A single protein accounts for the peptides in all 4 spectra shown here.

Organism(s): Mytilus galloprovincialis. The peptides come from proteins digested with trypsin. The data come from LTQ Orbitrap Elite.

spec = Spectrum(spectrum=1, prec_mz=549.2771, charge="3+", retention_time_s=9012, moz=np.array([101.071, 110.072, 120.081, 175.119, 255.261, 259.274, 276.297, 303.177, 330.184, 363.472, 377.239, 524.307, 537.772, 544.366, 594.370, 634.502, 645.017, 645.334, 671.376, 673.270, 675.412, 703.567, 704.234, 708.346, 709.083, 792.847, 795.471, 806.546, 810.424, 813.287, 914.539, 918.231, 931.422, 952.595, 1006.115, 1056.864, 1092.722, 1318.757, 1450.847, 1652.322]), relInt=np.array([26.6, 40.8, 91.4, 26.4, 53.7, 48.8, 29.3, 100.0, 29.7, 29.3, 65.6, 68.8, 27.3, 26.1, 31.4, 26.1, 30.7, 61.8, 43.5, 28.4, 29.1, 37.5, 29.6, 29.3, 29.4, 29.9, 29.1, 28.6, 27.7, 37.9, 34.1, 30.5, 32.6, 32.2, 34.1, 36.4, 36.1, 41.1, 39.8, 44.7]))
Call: (tmt)-FFFSDQNIDQR, 0.99
Annotation: 175.119 y1 | 303.177 y2 | 645.334 y5 | 377.239 b1 | 524.307 b2 | 671.376 b3 | 101.071 imm(Q) | 120.081 imm(F)

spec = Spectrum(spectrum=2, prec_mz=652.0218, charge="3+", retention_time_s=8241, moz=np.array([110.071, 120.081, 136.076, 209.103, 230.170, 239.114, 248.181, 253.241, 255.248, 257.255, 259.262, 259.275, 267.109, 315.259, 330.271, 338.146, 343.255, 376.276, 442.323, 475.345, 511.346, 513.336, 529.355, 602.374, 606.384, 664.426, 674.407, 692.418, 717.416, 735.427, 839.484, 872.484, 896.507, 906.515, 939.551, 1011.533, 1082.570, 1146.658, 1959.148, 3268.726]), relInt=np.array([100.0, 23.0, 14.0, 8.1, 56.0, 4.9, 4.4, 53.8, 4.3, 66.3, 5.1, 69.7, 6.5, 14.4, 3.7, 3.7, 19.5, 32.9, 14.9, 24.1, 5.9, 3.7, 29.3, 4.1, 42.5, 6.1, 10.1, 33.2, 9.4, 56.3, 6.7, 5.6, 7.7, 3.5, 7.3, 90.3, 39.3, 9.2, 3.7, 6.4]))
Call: (tmt)-IVSYFGDAHEMVK(tmt), 0.99
Annotation: 376.276 y1 | 475.345 y2 | 606.384 y3 | 735.427 y4 | 872.484 y5 | 343.255 b1 | 442.323 b2 | 529.355 b3 | 692.418 b4 | 839.484 b5 | 896.507 b6 | 1011.533 b7 | 1082.570 b8 | 717.416 y4-H2O | 511.346 b3-H2O | 674.407 b4-H2O | 315.259 a1 | 664.426 a4 | 209.103 int(AH) | 239.114 int(HE-CO) | 267.109 int(HE) | 338.146 int(AHE) | 110.071 imm(H) | 120.081 imm(F) | 136.076 imm(Y) | 230.170 cleaved tag

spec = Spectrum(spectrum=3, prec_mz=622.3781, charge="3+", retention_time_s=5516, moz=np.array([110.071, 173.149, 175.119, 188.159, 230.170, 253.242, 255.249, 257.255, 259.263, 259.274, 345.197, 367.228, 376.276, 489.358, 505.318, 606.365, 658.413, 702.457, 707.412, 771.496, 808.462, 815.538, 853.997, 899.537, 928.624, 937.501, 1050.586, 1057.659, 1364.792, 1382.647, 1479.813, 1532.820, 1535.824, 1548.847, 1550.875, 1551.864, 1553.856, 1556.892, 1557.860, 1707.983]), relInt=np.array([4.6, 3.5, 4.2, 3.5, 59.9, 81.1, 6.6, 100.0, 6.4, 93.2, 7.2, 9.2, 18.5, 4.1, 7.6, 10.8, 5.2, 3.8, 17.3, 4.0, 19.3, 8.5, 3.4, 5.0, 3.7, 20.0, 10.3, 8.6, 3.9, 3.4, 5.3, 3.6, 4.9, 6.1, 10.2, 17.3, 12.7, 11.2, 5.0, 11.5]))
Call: (tmt)-DK(tmt)LIETTTEK(tmt), 0.99
Annotation: 376.276 y1 | 505.318 y2 | 606.365 y3 | 707.412 y4 | 808.462 y5 | 937.501 y6 | 1050.586 y7 | 345.197 b1 | 702.457 b2 | 815.538 b3 | 928.624 b4 | 1057.659 b5 | 230.170 cleaved tag

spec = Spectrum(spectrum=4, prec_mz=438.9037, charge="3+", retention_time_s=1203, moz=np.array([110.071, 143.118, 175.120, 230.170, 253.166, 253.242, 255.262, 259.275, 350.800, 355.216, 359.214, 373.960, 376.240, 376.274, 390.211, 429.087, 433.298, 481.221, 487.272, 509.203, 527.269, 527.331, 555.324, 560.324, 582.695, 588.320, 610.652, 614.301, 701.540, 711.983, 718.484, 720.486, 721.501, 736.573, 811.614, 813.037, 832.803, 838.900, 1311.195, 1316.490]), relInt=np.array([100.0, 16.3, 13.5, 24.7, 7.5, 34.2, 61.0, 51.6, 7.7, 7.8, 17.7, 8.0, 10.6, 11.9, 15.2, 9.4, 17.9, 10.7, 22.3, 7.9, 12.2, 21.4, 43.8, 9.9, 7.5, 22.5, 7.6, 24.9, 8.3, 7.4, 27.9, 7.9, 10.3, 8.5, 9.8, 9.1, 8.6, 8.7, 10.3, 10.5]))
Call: (tmt)-EQTLSHSQR, 0.99
Annotation: 175.120 y1 | 390.211 y3 | 527.269 y4 | 614.301 y5 | 359.214 b1 | 487.272 b2 | 588.320 b3 | 560.324 a3 | 110.071 imm(H) | 230.170 cleaved tag

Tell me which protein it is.
Talin (MGAL_10B081162, A0A8B6F0P5).